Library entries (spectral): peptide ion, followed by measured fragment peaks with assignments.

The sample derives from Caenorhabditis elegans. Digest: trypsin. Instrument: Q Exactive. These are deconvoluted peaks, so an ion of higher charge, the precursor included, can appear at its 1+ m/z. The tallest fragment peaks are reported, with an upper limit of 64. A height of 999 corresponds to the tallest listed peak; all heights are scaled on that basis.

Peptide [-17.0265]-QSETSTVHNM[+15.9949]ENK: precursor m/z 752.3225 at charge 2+
[
{147.112, 190} (y1)
{158.578, 115}
{187.071, 194}
{199.071, 118} (b2)
{261.156, 142} (y2)
{372.186, 120} (y3-H2O)
{429.162, 999} (b4)
{565.223, 131}
{581.223, 127}
{582.858, 136}
{588.769, 116} (y10 2+)
{589.284, 233}
{635.681, 135}
{743.807, 179} (prec-NH3 2+)
{788.333, 649} (y6)
{915.397, 275}
{916.403, 535}
{1118.704, 139}
{1439.643, 973}
]
Posterior probability: 0.98

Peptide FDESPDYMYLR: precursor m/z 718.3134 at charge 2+
[
{147.113, 30}
{152.056, 19}
{153.097, 18}
{175.119, 44} (y1)
{213.085, 23} (int(PD))
{217.080, 26} (int(ES))
{217.098, 46}
{233.724, 23}
{235.108, 213} (a2)
{245.077, 36} (int(DE))
{248.636, 22}
{263.102, 518} (b2)
{288.204, 23} (y2)
{314.095, 53}
{332.109, 60} (int(DES))
{355.122, 18}
{376.148, 22} (int(PDY))
{392.146, 52} (b3)
{432.256, 101}
{451.265, 67} (y3)
{479.228, 143} (y7 2+)
{522.746, 19} (y8 2+)
{604.300, 24}
{635.237, 25}
{710.872, 42}
{711.367, 54}
{745.368, 271} (y5)
{768.382, 54}
{769.841, 24}
{779.356, 21}
{832.893, 26}
{860.393, 66} (y6)
{888.425, 31}
{949.902, 22}
{957.449, 999} (y7)
{962.451, 28}
{1044.479, 369} (y8)
{1173.531, 223} (y9)
{1288.547, 169} (y10)
]
Posterior probability: 0.99